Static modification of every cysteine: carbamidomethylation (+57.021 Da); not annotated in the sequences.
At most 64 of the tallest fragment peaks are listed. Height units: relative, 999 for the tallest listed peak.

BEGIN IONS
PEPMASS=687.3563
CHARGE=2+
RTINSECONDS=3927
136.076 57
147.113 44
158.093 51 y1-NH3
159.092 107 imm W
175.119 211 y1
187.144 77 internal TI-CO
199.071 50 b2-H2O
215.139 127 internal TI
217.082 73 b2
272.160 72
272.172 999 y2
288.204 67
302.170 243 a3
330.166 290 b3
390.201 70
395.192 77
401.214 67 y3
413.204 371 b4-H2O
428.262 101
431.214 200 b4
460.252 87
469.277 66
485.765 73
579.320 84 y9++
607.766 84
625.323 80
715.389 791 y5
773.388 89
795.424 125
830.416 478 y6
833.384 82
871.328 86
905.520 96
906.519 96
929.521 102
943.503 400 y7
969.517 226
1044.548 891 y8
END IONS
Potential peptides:
  (+27.99)-STITLDWKEPR	probable
PTMs: formylation on the N-terminus
Chemical formula: C61H96N16O20
Calculated monoisotopic mass: 1372.6987 Da
Intensity explained: 76%
Bonds covered: 8 of 10
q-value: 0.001
Source protein: Titin (Ttn, A2ASS6)
Neutral mass: 1372.698 Da
Order taken from the database: S1-T2, W7-K8

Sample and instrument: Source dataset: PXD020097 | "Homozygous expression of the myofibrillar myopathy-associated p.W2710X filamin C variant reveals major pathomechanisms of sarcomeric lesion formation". organism=Mus musculus. The sample: material: soleus muscle fiber sarcoplasm, laser-microdissected; extract: tryptic digest. enzyme=trypsin. The measurements were made on Q Exactive.